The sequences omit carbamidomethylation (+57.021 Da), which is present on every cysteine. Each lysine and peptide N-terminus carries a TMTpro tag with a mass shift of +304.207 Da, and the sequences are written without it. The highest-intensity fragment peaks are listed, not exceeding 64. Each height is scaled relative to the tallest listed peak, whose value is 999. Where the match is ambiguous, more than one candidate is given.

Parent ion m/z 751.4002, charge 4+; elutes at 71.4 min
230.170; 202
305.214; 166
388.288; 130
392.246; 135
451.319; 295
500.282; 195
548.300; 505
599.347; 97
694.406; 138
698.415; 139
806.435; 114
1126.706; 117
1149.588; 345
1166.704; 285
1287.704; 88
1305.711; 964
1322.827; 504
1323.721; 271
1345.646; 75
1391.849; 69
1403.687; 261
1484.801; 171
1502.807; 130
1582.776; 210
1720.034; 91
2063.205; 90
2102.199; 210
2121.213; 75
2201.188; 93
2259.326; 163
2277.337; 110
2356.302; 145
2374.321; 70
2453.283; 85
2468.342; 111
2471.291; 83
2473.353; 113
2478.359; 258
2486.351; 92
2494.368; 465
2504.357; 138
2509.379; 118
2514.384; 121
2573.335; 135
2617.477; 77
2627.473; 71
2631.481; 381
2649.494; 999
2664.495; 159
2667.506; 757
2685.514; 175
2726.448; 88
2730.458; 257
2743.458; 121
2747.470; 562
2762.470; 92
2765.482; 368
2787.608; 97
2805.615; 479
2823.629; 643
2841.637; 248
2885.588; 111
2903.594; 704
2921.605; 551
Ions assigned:
305.214: tag ion
392.246: b1
451.319: y1
548.300: b3-98
694.406: y3
1126.706: y4
1322.827: y6
1391.849: y7-98
1582.776: b12-98
1720.034: y10-98
2063.205: y13-98
2259.326: y15-98
Best hit: SSS[Phospho]PVTELTARS[Phospho]PVKQDK
P(correct): 80%
Lower-ranked matches: SS[Phospho]SPVTELTARS[Phospho]PVKQDK (10%)
The site of the modification is ambiguous.
Protein: Serine/arginine repetitive matrix protein 2 (Srrm2, Q8BTI8)
Taxon: Mus musculus

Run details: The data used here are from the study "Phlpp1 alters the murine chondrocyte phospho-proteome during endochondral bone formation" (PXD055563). Species: Mus musculus. Sample details: material: chondrocytes; extract: phosphopeptide enriched (Fe-NTA); fraction: 08. Digested with trypsin. For these measurements the instrument was Orbitrap Fusion Lumos.